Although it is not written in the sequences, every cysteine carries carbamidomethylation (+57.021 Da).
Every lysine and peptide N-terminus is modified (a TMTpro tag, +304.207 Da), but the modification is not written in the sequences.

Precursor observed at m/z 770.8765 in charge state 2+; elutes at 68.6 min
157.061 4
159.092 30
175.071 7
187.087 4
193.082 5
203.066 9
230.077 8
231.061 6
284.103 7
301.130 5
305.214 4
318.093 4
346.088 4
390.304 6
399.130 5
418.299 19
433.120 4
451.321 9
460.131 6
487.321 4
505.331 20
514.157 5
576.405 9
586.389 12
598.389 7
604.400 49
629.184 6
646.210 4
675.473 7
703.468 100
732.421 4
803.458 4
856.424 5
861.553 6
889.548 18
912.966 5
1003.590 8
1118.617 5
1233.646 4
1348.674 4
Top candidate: ISVVWNDDDSS
Assignment confidence: very high, 99%
Calculated mass: 1539.7378 Da
Bond coverage: 9 of 10
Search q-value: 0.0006
From protein: Neural cell adhesion molecule 1 (Ncam1, P13595)
Protein's organism: Mus musculus
Cleavage: one end was not made by the enzyme
Order not shown by the fragments: none
Ions assigned:
m/z 159.092: W immonium
m/z 175.071: y2-H2O
m/z 193.082: y2
m/z 203.066: internal DS
m/z 230.077: internal ND
m/z 231.061: internal DD
m/z 301.130: internal WN
m/z 305.214: intact tag
m/z 318.093: internal DDS
m/z 346.088: internal DDD
m/z 390.304: a1
m/z 418.299: b1
m/z 433.120: internal DDDS
m/z 460.131: internal NDDD
m/z 487.321: b2-H2O
m/z 505.331: b2
m/z 576.405: a3
m/z 586.389: b3-H2O
m/z 604.400: b3
m/z 675.473: a4
m/z 703.468: b4
m/z 861.553: a5
m/z 889.548: b5
m/z 1003.590: b6
m/z 1118.617: b7
m/z 1233.646: b8
m/z 1348.674: b9

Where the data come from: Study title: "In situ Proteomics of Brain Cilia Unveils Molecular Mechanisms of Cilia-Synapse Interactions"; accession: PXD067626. The analysed material came from Mus musculus. Sample details: extract: streptavidin-enriched biotinylated proteins; fraction: fraction 4. The digestion used trypsin. The method of fragmentation was HCD.